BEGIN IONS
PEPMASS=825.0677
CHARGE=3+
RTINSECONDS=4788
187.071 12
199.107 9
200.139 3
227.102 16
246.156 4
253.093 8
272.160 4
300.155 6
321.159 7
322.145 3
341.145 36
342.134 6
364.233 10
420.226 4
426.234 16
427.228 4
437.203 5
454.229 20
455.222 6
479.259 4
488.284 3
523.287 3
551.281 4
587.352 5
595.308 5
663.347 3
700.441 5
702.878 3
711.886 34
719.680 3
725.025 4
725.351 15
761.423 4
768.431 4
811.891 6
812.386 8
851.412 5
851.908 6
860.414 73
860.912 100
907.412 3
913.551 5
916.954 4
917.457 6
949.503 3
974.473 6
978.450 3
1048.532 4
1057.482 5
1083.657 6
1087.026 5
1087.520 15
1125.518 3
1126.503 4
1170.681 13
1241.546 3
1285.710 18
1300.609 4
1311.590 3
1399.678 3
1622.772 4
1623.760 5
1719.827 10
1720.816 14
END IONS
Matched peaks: 187.071 = b2, 272.160 = a3, 300.155 = b3, 321.159 = y2, 420.226 = y3, 595.308 = PPLTAD internal, 663.347 = y5, 725.351 = y19+++, 811.891 = y14++, 812.386 = y14++ iso1, 851.412 = b8, 851.908 = y15-NH3++, 860.414 = y15++, 860.912 = y15++ iso1, 907.412 = y7, 916.954 = y16++, 917.457 = y16++ iso1, 974.473 = y17++, 978.450 = y8, 1087.520 = y19++, 1125.518 = y9, 1311.590 = y11, 1622.772 = y14, 1719.827 = y15, 1720.816 = y15 iso1
Proposed peptides:
  DAIPEN(deam)LPPLTADFAEDKDVC(pam)K | 0.95
Formula: C108H169N25O39S | Theoretical neutral mass: 2472.1730 Da | Backbone bonds with an ion: 13 of 21 | Residues the ladder does not order: D1-A2, P4-E5, P9-T11, A12-D13, E16-D17, K18-D19, C21-K22

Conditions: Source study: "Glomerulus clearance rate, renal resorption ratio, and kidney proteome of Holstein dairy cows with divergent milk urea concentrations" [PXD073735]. The sample comes from Bos taurus. The sample: strain: German Holstein; material: kidney cortex and medulla; medium: total mixed ration, 15% crude protein. Protein cleavage by trypsin. The data come from Q Exactive HF.